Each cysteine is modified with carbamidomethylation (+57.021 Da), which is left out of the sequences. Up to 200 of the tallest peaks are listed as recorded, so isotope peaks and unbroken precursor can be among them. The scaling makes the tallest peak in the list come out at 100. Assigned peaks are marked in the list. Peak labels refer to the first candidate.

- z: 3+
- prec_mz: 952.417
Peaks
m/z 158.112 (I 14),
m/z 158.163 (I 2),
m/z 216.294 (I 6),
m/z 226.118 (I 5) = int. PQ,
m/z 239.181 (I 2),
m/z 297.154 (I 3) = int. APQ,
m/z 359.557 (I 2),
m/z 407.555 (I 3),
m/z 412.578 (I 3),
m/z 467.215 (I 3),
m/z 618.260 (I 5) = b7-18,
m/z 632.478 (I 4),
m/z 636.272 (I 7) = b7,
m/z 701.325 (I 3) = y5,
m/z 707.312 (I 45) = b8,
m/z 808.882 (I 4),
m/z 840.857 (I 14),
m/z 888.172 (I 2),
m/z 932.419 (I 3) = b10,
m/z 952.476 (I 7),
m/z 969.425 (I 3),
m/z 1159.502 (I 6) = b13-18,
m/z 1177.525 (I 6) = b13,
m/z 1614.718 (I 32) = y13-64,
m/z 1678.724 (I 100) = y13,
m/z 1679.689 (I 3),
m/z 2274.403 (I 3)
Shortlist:
  (pyro)-QSHAASAAPQASSPPDYTM(ox)AWAEYYR | toss-up
Measured neutral mass: 2854.229 Da

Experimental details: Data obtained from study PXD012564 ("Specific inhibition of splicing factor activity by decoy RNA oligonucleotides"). Sample organism: Homo sapiens. Recorded for this sample: strain: HEK293; material: nuclear extract; extract: biotinylated RNA oligonucleotide pull-down. Proteins were subjected to digestion with trypsin. Source instrument: Q Exactive. Charge deconvolution was applied to those fragments whose charge was readable.